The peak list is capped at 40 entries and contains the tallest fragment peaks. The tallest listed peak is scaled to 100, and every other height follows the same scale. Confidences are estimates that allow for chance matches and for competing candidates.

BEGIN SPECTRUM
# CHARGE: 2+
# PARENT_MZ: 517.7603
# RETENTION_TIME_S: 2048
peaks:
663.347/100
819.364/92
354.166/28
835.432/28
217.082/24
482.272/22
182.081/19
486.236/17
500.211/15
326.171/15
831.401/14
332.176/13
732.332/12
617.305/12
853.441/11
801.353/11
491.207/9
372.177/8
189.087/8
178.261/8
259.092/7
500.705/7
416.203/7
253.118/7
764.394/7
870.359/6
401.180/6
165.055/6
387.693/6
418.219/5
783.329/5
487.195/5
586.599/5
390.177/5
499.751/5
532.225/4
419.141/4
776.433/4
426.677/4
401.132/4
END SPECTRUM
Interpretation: EEIPKNAAY
How sure: 99%
Formula: C46H71N11O16
Theoretical neutral mass: 1033.5080 Da
Intensity explained: 45%
Bonds covered: 4 of 8
From protein: NADH dehydrogenase [ubiquinone] 1 alpha subcomplex subunit 5 (NDUFA5, Q16718)
Location: 36-44
Organism: Homo sapiens
Observed mass: 1033.506 Da
Order not fixed by the main ion series: P4-A7
Peaks accounted for: 182.08 (y1) | 253.12 (y2) | 259.09 (b2) | 332.18 (y6²⁺) | 354.17 (b3-H2O) | 372.18 (b3) | 418.22 (b8-H2O²⁺) | 482.27 (int. PKNAA) | 663.35 (y6) | 764.39 (b7-H2O) | 776.43 (y7) | 835.43 (b8-H2O) | 853.44 (b8)
Likely interfering peptide: SESDLNHSF, charge 2, m/z 518.22; its peaks: 217.08 (b2) | 390.18 (y3) | 419.14 (b4) | 532.23 (b5) | 617.31 (y5) | 732.33 (y6) | 783.33 (b7) | 819.36 (y7) | 870.36 (b8)

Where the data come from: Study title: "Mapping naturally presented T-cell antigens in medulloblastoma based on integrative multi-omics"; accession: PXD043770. The sample analysed here came from Homo sapiens. Protease: none. Precursors were fragmented using CID; instrument: Orbitrap Fusion Lumos.